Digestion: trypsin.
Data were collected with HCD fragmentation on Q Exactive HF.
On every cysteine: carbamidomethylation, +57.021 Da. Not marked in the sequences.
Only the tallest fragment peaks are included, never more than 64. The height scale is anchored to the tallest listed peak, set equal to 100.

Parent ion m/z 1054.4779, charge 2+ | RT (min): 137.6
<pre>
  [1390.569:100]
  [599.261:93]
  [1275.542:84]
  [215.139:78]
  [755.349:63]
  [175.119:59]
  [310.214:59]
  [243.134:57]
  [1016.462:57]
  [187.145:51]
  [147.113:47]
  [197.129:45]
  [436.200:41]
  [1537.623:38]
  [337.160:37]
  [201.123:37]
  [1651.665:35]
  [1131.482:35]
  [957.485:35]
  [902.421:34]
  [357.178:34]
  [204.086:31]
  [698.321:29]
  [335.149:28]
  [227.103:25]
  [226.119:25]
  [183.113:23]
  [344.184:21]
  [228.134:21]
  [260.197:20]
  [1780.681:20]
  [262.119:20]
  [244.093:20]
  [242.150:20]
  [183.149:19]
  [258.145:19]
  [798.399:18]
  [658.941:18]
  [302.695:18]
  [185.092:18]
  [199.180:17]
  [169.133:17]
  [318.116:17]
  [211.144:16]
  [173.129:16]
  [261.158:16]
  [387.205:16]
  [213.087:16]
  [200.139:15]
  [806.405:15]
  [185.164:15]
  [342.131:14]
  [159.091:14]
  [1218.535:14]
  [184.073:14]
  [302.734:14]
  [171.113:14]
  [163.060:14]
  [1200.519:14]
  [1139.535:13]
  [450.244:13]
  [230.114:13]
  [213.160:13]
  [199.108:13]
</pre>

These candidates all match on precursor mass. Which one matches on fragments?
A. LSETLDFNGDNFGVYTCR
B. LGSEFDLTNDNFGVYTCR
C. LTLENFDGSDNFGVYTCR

Answer C: LTLENFDGSDNFGVYTCR. Matched b and y ions: 11 for A, 11 for B and 15 for C.

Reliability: 99%
Fragment ions: 175.119 [y1], 335.149 [y2], 436.200 [y3], 599.261 [y4], 698.321 [y5], 755.349 [y6], 902.421 [y7], 1016.462 [y8], 1131.482 [y9], 1218.535 [y10], 1275.542 [y11], 1390.569 [y12], 1537.623 [y13], 1651.665 [y14], 215.139 [b2], 1200.519 [y10-H2O], 197.129 [b2-H2O], 310.214 [b3-H2O], 187.145 [a2], 243.134 [LE internal], 244.093 [EN internal], 262.119 [NF internal], 344.184 [TLE internal], 357.178 [LEN internal]